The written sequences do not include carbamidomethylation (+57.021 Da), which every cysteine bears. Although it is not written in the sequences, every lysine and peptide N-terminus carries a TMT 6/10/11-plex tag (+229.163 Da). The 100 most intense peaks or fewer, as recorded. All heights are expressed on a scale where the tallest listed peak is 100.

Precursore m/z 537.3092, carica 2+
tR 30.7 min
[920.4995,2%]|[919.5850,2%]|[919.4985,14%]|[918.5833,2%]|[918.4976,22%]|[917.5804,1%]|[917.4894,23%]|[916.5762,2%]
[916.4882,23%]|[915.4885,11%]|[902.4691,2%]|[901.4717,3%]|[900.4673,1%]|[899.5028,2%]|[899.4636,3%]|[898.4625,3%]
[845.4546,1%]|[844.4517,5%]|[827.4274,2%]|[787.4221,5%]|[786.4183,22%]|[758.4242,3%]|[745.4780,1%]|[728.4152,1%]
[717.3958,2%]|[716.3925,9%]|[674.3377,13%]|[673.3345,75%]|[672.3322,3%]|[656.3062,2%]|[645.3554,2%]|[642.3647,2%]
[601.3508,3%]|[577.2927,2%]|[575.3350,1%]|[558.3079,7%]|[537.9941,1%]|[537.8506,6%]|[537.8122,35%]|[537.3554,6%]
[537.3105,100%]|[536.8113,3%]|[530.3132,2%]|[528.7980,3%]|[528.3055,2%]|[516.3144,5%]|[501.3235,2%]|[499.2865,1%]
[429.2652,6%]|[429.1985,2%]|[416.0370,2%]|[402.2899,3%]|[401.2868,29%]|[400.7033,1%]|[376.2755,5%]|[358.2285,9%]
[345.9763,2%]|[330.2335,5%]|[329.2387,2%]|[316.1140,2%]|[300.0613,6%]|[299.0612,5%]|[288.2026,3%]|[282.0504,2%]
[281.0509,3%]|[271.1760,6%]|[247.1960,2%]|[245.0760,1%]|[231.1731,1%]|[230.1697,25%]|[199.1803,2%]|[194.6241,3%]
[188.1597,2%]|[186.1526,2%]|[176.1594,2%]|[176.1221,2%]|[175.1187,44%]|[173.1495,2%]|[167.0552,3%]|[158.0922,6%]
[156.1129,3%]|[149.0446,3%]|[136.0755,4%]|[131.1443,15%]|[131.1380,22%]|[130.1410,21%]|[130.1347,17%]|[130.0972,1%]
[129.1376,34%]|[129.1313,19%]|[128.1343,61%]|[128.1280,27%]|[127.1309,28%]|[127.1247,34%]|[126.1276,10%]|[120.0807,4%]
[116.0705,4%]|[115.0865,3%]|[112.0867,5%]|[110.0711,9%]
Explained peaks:
175.12,y1+ +R
288.20,y2+ +I
401.29,y3+ +I
516.31,y4+ +D
645.36,y5+ +E
716.39,y6+ +A
358.23,b1+ +Q
429.27,b2+ +A
558.31,b3+ +E
673.33,b4+ +D
786.42,b5+ +I
899.50,b6+ +I
158.09,y1-NH3+
271.18,y2-NH3+
499.29,y4-NH3+
656.31,b4-NH3+
330.23,a1+
530.31,a3+
758.42,a5+
528.31,precursor-H2O++
528.80,precursor-NH3++
537.31,precursor++
245.08,internal ED
316.11,internal AED
429.20,internal AEDI
112.09,imm. R-NH3
230.17,cleaved tag
126.13,tag reporter
127.12,tag reporter
127.13,tag reporter
128.13,tag reporter
128.13,tag reporter
129.13,tag reporter
129.14,tag reporter
130.13,tag reporter
130.14,tag reporter
131.14,tag reporter
131.14,tag reporter
176.12,y1+ M+1
231.17,cleaved tag M+1
402.29,y3+ M+1
537.81,precursor++ M+1
674.34,b4+ M+1
717.40,y6+ M+1
787.42,b5+ M+1
ID: QAEDIIR (0.99)
Modifications: only the fixed ones
Calculated monoisotopic mass: 1072.6080 Da
Mass error: -3.8 ppm
Intensity explained: 76%
Order not fixed by the main ion series: none

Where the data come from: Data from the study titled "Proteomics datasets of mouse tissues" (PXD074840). Biological source: Mus musculus. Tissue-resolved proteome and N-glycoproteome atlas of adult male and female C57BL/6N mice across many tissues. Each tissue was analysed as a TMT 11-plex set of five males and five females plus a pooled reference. Sample details: strain: C57BL/6N; sex: male and female mixed in TMT set. Enzyme: trypsin. How were the spectra acquired? On Orbitrap Exploris 240, using HCD.